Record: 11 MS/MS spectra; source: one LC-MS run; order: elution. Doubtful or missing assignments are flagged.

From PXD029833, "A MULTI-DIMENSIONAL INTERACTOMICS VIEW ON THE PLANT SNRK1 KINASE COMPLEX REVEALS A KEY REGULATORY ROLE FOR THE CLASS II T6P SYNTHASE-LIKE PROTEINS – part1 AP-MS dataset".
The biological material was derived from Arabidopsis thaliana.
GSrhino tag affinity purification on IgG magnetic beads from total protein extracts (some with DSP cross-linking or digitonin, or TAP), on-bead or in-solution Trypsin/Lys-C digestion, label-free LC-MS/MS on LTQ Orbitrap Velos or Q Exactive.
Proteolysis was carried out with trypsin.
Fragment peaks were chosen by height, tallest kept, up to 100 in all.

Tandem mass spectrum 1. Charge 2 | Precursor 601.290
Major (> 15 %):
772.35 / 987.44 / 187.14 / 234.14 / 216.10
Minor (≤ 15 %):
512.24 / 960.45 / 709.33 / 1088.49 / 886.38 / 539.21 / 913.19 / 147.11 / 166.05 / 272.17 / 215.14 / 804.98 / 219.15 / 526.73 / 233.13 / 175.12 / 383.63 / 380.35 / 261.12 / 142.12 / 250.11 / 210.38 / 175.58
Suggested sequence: LTTNPYYDSK (near certain)
Chemical formula: C54H80N12O19; Cleavages seen: 6 of 9; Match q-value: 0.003
Fragment ions:
mz,ion
147.11,y1+
187.14,a2+
215.14,b2+
216.10,int TN
233.13,int PY-CO
234.14,y2+
261.12,int PY
512.24,y4+
539.21,int PYYD
772.35,y6+
987.44,y8+
1088.49,y9+

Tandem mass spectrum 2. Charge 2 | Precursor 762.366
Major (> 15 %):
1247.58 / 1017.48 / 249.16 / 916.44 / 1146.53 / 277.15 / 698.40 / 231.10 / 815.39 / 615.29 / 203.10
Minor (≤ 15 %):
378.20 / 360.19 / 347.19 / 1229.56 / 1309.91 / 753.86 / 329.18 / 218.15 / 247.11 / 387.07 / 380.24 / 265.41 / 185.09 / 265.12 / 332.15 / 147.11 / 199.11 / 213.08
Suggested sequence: LYTETTD[Dehydrated]GSNIEAK (toss-up); or LYTETTDGS[Dehydrated]NIEAK (long shot)
Same sequence; the site is what is uncertain.
Fragment ions for the leading candidate:
mz,ion
147.11,y1+
185.09,int TT-H2O
203.10,int TT
218.15,y2+
231.10,int TE
247.11,int YT-H2O
249.16,a2+
265.12,int YT
277.15,b2+
329.18,y3-H2O+
332.15,int TET
347.19,y3+
360.19,b3-H2O+
378.20,b3+
615.29,y12-H2O++
753.86,p-NH3++
815.39,y8+
916.44,y9+
1017.48,y10+
1146.53,y11+
1229.56,y12-H2O+
1247.58,y12+

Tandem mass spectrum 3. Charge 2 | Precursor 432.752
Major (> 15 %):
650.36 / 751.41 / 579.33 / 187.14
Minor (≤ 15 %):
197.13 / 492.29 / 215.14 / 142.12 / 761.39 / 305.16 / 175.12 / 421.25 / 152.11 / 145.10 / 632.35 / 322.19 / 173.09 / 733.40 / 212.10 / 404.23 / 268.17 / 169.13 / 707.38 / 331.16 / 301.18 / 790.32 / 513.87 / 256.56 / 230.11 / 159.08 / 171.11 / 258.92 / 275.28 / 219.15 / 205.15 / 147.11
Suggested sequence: LTASAVFR (near certain)
Chemical formula: C39H65N11O11; Cleavages seen: 7 of 7; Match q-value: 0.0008
Fragment ions:
mz,ion
145.10,int TA-CO
159.08,int AS
171.11,int AV
173.09,int TA
175.12,y1+
187.14,a2+
197.13,b2-H2O+
212.10,int ASA-H2O
215.14,b2+
230.11,int ASA
268.17,b3-H2O+
305.16,y2-NH3+
322.19,y2+
331.16,int TASA
404.23,y3-NH3+
421.25,y3+
492.29,y4+
579.33,y5+
632.35,y6-H2O+
650.36,y6+
733.40,y7-H2O+
751.41,y7+

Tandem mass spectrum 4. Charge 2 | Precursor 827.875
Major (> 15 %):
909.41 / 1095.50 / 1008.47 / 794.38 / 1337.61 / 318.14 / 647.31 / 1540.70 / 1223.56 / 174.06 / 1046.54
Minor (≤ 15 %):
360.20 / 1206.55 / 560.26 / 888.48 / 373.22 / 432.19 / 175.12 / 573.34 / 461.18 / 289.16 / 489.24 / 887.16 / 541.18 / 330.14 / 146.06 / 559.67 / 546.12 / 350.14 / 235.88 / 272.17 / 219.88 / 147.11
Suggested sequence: VW[Dioxidation]NQSVDFSAEANR (very likely)
Chemical formula: C70H103N21O26; Cleavages seen: 11 of 13; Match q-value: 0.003
Fragment ions:
mz,ion
175.12,y1+
289.16,y2+
318.14,b2+
360.20,y3+
432.19,b3+
461.18,int W[Dioxidation]NQ
489.24,y4+
647.31,y6+
794.38,y7+
909.41,y8+
1008.47,y9+
1095.50,y10+
1206.55,y11-NH3+
1223.56,y11+
1337.61,y12+

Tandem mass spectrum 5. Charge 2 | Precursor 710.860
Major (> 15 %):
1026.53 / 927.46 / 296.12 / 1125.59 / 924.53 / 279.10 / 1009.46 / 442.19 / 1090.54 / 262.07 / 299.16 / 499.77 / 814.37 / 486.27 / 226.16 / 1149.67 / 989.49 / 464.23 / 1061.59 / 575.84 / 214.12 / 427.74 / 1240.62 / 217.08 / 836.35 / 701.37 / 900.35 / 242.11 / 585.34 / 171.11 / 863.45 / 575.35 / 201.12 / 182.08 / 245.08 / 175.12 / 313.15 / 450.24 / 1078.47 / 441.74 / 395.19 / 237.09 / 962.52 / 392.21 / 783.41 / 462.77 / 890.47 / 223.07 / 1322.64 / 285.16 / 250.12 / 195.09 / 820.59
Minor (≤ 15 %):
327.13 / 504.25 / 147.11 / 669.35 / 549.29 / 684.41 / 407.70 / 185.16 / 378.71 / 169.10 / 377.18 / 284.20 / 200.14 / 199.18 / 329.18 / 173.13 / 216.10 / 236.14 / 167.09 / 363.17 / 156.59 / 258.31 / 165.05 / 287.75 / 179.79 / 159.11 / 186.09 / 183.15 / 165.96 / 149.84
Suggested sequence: SGPAEKPM[Oxidation]IVVNY (very likely)
Chemical formula: C63H101N15O20S; Cleavages seen: 8 of 12; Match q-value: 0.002
Fragment ions:
mz,ion
182.08,y1+
214.12,a3+
242.11,b3+
279.10,y2-NH3+
285.16,a4+
296.12,y2+
313.15,b4+
329.18,int AEK
377.18,y3-H2O+
395.19,y3+
407.70,b8++
442.19,b5+
464.23,b9++
486.27,int KPM[Oxidation]I
814.37,b8+
927.46,b9+
1026.53,b10+
1125.59,b11+

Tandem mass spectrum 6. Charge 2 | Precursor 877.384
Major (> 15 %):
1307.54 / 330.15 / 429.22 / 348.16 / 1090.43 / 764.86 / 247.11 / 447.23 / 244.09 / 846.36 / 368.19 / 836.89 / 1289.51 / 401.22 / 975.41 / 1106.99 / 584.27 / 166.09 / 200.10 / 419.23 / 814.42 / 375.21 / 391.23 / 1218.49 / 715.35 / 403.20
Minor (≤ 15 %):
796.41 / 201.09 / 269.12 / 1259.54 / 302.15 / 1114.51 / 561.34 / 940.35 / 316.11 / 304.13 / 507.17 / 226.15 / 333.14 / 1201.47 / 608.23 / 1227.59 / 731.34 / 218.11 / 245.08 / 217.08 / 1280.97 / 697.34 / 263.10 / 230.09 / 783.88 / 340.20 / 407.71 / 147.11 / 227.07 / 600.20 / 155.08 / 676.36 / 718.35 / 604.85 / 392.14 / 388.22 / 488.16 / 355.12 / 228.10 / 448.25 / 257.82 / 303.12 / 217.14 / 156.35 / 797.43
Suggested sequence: VM[Oxidation]TVPGNVSEFDEDQA (very likely)
Chemical formula: C73H112N18O30S; Cleavages seen: 7 of 15; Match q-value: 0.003
Fragment ions:
mz,ion
155.08,int PG
200.10,y2-H2O+
201.09,y2-NH3+
217.08,int SE
218.11,y2+
227.07,int DE-H2O
244.09,int DQ
245.08,int DE
247.11,b2+
263.10,int FD
269.12,int PGN
316.11,y3-NH3+
330.15,b3-H2O+
333.14,y3+
348.16,b3+
368.19,int VPGN
392.14,int EFD
419.23,a4+
429.22,b4-H2O+
447.23,b4+
488.16,int DEDQ
507.17,int FDED
584.27,int PGNVSE
697.34,b7-H2O+
715.35,b7+
796.41,b8-H2O+
814.42,b8+
940.35,y8+
1289.51,y12-H2O+
1307.54,y12+

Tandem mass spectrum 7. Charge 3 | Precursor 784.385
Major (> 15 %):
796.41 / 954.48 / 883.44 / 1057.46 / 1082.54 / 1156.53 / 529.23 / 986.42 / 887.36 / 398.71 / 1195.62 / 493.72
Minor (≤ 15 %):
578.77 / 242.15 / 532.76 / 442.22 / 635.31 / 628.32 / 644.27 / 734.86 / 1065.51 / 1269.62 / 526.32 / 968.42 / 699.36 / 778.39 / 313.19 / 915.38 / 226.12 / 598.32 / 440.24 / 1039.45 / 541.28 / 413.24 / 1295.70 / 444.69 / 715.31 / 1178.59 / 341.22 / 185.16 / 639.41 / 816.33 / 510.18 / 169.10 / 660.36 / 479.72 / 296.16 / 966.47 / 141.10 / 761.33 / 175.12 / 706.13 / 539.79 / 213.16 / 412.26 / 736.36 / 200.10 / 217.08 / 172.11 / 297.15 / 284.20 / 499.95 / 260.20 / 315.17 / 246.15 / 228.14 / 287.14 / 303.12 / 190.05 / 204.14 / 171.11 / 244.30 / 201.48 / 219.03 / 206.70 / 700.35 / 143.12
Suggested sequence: unidentified

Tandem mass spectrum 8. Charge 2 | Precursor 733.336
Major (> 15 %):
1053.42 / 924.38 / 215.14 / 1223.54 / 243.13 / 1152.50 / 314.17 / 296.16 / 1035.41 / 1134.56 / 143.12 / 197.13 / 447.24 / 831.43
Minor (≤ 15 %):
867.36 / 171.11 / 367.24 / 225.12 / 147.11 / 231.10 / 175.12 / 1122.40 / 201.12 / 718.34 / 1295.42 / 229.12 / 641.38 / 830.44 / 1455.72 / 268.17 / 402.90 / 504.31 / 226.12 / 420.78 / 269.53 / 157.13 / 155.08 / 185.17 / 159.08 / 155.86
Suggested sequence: EIAVEGSW[Dioxidation]DNWK (very likely)
Chemical formula: C65H92N16O23; Cleavages seen: 7 of 11; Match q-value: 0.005
Fragment ions:
mz,ion
143.12,int AV-CO
147.11,y1+
171.11,int AV
201.12,int VE-CO
215.14,a2+
225.12,b2-H2O+
229.12,int VE
243.13,b2+
296.16,b3-H2O+
314.17,b3+
447.24,y3+
867.36,y6+
924.38,y7+
1035.41,y8-H2O+
1053.42,y8+
1152.50,y9+
1223.54,y10+

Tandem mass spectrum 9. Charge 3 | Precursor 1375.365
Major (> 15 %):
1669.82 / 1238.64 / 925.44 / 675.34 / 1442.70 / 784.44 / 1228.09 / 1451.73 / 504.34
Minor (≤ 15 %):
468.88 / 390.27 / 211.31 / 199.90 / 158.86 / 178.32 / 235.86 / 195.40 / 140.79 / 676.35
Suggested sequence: VYGPHVGQAALFSDVQPFVQSALDGSNVSILSYGQTNAGK selected as M+2 (toss-up)
Fragment ions:
mz,ion
675.34,y7+
925.44,y9+
1238.64,y12+
1442.70,b14+
1451.73,y14+
1669.82,b16+

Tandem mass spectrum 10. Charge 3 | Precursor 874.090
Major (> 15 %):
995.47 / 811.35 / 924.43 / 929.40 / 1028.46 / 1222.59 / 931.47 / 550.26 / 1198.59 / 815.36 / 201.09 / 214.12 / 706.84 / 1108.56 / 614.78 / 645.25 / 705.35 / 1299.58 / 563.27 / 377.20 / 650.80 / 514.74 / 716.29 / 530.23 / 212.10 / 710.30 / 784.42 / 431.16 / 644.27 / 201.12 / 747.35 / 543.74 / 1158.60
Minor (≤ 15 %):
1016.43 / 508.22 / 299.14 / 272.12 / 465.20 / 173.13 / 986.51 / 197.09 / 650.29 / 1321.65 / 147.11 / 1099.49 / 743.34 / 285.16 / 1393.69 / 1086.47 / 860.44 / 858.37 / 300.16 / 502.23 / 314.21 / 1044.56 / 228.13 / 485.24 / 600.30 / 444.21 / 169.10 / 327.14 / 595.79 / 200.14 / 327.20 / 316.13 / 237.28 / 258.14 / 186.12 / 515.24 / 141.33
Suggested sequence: VNPW[Dioxidation]DVDAVAEAVNLALTM[Oxidation]GETEK (very likely)
Chemical formula: C112H178N28O42S; Cleavages seen: 17 of 23; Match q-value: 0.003
Fragment ions:
mz,ion
147.11,y1+
186.12,a2+
197.09,b2-NH3+
200.14,int NL-CO
201.09,int AE
212.10,int NP
214.12,b2+
228.13,int NL
258.14,y2-H2O+
272.12,int AEA
285.16,int AVN
300.16,int VAE
316.13,int PW[Dioxidation]
327.20,int VNL
377.20,y3+
431.16,int PW[Dioxidation]D
530.23,int PW[Dioxidation]DV
563.27,y5+
644.27,b5+
645.25,int PW[Dioxidation]DVD
710.30,y6+
716.29,int PW[Dioxidation]DVDA
743.34,b6+
811.35,y7+
858.37,b7+
860.44,y8-CH4SO+
924.43,y8+
929.40,b8+
931.47,y9-CH4SO+
995.47,y9+
1028.46,b9+
1044.56,y10-CH4SO+
1099.49,b10+
1108.56,y10+
1158.60,y11-CH4SO+
1222.59,y11+
1299.58,b12+
1321.65,y12+

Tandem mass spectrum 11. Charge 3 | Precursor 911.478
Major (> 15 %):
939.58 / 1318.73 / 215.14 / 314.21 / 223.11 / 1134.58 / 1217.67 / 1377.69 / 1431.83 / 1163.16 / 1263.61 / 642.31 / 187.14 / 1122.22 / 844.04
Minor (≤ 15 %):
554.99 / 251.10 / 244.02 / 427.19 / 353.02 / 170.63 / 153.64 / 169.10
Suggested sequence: SYGFTDSQISTIITDYPLLLVADAK selected as M+1 (toss-up)
Fragment ions:
mz,ion
187.14,int TI-CO
215.14,int TI
223.11,a2+
251.10,b2+
939.58,y9+
1217.67,y11+
1318.73,y12+
1431.83,y13+